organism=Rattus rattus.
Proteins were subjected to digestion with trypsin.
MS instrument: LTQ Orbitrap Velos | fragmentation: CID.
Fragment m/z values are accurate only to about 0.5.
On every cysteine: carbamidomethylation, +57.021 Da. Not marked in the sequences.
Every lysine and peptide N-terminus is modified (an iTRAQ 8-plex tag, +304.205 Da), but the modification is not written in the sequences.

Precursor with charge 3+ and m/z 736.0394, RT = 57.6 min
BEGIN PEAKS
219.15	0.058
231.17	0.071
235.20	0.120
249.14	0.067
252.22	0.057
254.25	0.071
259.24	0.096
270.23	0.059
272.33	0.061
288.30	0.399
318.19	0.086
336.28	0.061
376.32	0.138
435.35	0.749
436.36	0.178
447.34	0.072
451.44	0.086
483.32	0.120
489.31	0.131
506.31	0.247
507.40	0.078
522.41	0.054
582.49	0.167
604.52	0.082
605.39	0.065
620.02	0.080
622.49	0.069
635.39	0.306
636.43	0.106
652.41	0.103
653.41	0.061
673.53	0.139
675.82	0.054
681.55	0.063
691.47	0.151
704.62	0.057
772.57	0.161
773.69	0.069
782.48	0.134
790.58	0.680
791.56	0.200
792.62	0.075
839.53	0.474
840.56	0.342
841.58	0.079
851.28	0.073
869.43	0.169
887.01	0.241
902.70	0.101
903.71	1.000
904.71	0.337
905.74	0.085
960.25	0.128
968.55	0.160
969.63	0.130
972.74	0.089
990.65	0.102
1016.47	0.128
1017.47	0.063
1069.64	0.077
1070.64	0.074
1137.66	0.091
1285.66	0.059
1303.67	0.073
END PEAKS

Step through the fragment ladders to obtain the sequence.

The 3+ precursor ion, m/z 736.0394, has neutral mass 2205.096 Da.

We read the y series from the C-terminus, starting from water plus a proton (19.018):
y2 288.30: +269.28 = a gap, perhaps L/I + R
y3 435.35: +147.05 = F
y4 506.31: +70.96 = A
y5 635.39: +129.08 = E
y6 782.48: +147.09 = a gap consistent with F, or M(+15.99)
y7 839.53: +57.05 = G
y8 968.55: +129.02 = E
y9 1069.64: +101.09 = T
y11 1303.67: +234.03 = a gap, perhaps A + Y, or F + S, or H + P, or M(+15.99) + S
The gap from the last y ion to the whole peptide (MH+) is 902.43, which corresponds to residues left unassigned

b ladder (N-terminus first), start = proton (1.007):
b1 376.32: +375.31 = A with the terminal +304.21
b3 604.52: +228.20 = a gap, perhaps D + L/I, or E + V, or M + P, or N + N
b4 691.47: +86.95 = S
b5 790.58: +99.11 = V
b6 903.71: +113.13 = L/I
b7 990.65: +86.94 = S
b8 1137.66: +147.01 = a gap consistent with F, or M(+15.99)

Combined: A{228.20}SVLS{147.01}TEG{147.09}EAF{269.28}. These steps give only the mass of each gap. Any L could be I.

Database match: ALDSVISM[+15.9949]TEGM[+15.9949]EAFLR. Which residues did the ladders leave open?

228.20 = LD (calculated 228.111)
147.01 = M[+15.9949] (calculated 147.035)
147.09 = M[+15.9949] (calculated 147.035)
269.28 = LR (calculated 269.185)
The peptide's calculated mass is 2205.096 Da.

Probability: 99%
Identified fragments: 288.30 is y2 +LR, 435.35 is y3 +F, 506.31 is y4 +A, 635.39 is y5 +E, 318.19 is y5++, 782.48 is y6 +M[+15.9949], 839.53 is y7 +G, 968.55 is y8 +E, 1069.64 is y9 +T, 1303.67 is y11 +SM[+15.9949], 652.41 is y11++, 376.32 is b1 +A, 604.52 is b3 +LD, 691.47 is b4 +S, 790.58 is b5 +V, 903.71 is b6 +I, 990.65 is b7 +S, 1137.66 is b8 +M[+15.9949], 620.02 is b9++ +T, 960.25 is b15++, 1016.47 is b16++ +L, 270.23 is y2-H2O, 1285.66 is y11-H2O, 673.53 is b4-H2O, 772.57 is b5-H2O, 972.74 is b7-H2O, 489.31 is b2 or y4-NH3, 436.36 is y3 iso1, 507.40 is y4 iso1, 636.43 is y5 iso1, 773.69 is b5-H2O iso1, 791.56 is b5 iso1, 904.71 is b6 iso1